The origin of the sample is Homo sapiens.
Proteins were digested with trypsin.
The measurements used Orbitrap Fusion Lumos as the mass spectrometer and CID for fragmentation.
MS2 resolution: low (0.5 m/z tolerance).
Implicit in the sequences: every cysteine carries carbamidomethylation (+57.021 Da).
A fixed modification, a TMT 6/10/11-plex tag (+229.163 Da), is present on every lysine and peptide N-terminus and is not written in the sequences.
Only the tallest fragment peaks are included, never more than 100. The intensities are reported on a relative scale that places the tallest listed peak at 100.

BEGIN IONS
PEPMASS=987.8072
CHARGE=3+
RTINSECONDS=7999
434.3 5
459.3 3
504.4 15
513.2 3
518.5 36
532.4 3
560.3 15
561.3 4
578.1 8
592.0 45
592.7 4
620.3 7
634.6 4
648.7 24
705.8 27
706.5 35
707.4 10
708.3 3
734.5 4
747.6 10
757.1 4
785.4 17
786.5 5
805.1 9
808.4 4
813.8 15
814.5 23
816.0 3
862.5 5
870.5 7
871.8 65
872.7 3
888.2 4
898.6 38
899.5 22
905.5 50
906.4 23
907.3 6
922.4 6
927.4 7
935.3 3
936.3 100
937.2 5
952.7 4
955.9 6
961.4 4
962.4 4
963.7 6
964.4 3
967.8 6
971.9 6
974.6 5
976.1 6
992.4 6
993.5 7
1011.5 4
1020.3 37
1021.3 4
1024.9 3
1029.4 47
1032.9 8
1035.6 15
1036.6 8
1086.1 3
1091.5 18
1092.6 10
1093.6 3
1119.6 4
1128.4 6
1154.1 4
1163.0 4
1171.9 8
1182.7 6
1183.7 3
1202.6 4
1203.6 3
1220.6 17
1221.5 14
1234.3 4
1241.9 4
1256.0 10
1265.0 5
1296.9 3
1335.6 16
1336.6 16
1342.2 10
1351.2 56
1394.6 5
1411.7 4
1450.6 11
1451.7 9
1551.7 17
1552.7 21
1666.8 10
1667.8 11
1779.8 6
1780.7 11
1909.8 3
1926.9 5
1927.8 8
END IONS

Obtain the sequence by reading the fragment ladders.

For precursor m/z 987.8072 and charge 3+: neutral mass 2960.400 Da.

In the y series, reading runs from the C-terminus and begins at water plus a proton (19.018):
y? 434.3: +415.3 = a gap, left open
y? 620.3: +186.0 = W
y? 707.4: +87.1 = S
y? 808.4: +101.0 = T
y? 905.5: +97.1 = P
y? 992.4: +86.9 = S
y? 1091.5: +99.1 = V
y? 1220.6: +129.1 = E
y? 1335.6: +115.0 = D
y? 1450.6: +115.0 = D
y? 1551.7: +101.1 = T
y? 1666.8: +115.1 = D
y? 1779.8: +113.0 = L/I
y? 1926.9: +147.1 = F
MH+ exceeds the last y ion by 1034.5, corresponding to a gap, left open

The b series goes from the N-terminus, and its starting value is a proton (1.007):
b2 459.3: +458.3 = tentatively D + N, or Q + T, after taking off the terminal +229.16, order unknown
b3 560.3: +101.0 = T
b5 785.4: +225.1 = tentatively P + Q, order unknown
b6 898.6: +113.2 = L/I
b7 1035.6: +137.0 = H
b8 1182.7: +147.1 = F

Sequence with mass gaps: [gap 458.3]T[gap 225.1]LHFLDTDDEVSPTSW[gap 415.3]. L stands for leucine or isoleucine, which have the same mass.

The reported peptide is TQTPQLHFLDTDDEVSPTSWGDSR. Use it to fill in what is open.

458.3 Da is (tmt)-TQ, whose residues add up to 458.269.
225.1 Da is PQ, whose residues add up to 225.111.
415.3 Da is GDSR, whose residues add up to 415.182.
The whole peptide comes to 2960.399 Da, against 2960.400 measured.

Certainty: 99%
Annotated peaks:
- 434.3: y4
- 459.3: b2
- 518.5: b7++
- 532.4: a3
- 560.3: b3
- 561.3: b3 M+1
- 592.0: b8++
- 620.3: y5
- 648.7: b9++
- 705.8: b10++
- 707.4: y6
- 708.3: y6 M+1
- 747.6: b11-H2O++
- 785.4: b5
- 786.5: b5 M+1
- 805.1: b12-H2O++
- 808.4: y7
- 813.8: b12++
- 870.5: a6
- 871.8: b13++
- 898.6: b6
- 899.5: b6 M+1
- 905.5: y8
- 906.4: y8 M+1
- 936.3: b14++
- 992.4: y9
- 1020.3: b16-H2O++
- 1029.4: b16++
- 1032.9: y18++
- 1035.6: b7
- 1036.6: b7 M+1
- 1091.5: y10
- 1092.6: y10 M+1
- 1171.9: b19++
- 1182.7: b8
- 1183.7: b8 M+1
- 1202.6: y11-H2O
- 1220.6: y11
- 1221.5: y11 M+1
- 1256.0: b20-H2O++ or b20-NH3++
- 1335.6: y12
- 1336.6: y12 M+1
- 1450.6: y13
- 1451.7: y13 M+1
- 1551.7: y14
- 1666.8: y15
- 1667.8: y15 M+1
- 1779.8: y16
- 1909.8: y17-NH3
- 1926.9: y17